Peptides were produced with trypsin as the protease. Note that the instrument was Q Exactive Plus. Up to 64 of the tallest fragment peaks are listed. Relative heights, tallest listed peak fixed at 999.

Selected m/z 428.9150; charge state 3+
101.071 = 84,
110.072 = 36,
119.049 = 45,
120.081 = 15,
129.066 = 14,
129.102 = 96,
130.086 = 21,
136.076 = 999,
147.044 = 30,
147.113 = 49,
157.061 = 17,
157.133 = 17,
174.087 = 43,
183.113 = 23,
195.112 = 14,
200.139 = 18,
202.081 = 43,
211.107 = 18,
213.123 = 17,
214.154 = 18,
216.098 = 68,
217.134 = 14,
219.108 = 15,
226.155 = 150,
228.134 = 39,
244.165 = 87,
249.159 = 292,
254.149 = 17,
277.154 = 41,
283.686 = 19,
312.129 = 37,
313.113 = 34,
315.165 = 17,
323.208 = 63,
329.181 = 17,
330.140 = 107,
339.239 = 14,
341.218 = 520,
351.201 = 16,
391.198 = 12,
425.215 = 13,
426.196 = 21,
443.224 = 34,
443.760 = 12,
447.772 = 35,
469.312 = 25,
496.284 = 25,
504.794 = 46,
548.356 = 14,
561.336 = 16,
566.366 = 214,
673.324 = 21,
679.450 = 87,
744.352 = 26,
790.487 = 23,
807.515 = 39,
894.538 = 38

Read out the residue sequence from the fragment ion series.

With a charge of 3+, the precursor at m/z 428.9150 amounts to 1283.723 Da as a neutral molecule.

y-ion ladder, read starting at the C-terminus, from H2O plus a proton (19.018):
y1 147.113: +128.095 = K
y2 244.165: +97.052 = P
y3 341.218: +97.053 = P
y4 469.312: +128.094 = K
y5 566.366: +97.054 = P
y6 679.450: +113.084 = L/I
y7 807.515: +128.065 = Q
y8 894.538: +87.023 = S
What remains between the final y ion and the whole peptide (MH+)? 390.19 = a gap, not read here

The b-ion series, read from the N-terminus, with a start of 1.007 (one proton):
b2 277.154: +276.147 = possibly L/I + Y (order not shown)
b3 391.198: +114.044 = N

Partial sequence: (276.147 Da)NSQLPKPPK. Each L may be isoleucine.

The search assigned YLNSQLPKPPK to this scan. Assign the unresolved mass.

YL accounts for the 276.147 gap (calc. 276.147).
Total: 1283.724 Da calculated, 1283.723 Da from the precursor.

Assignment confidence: 0.99
Interpreted peaks: [(101.071, "imm(Q)"), (129.102, "y1-H2O"), (130.086, "y1-NH3"), (136.076, "imm(Y)"), (147.113, "y1"), (174.087, "internal NS-CO"), (195.112, "internal PP"), (200.139, "internal LN-CO"), (202.081, "internal NS"), (216.098, "internal SQ"), (226.155, "y2-H2O"), (228.134, "internal LN"), (244.165, "y2"), (249.159, "a2"), (277.154, "b2"), (283.686, "y5++"), (312.129, "internal NSQ-H2O"), (315.165, "internal LNS"), (323.208, "y3-H2O"), (329.181, "internal SQL"), (330.140, "internal NSQ"), (339.239, "internal LPK"), (341.218, "y3"), (391.198, "b3"), (443.224, "internal LNSQ"), (447.772, "y8++"), (469.312, "y4"), (496.284, "y9-NH3++"), (504.794, "y9++"), (561.336, "y10++"), (566.366, "y5"), (679.450, "y6"), (790.487, "y7-NH3"), (807.515, "y7"), (894.538, "y8")]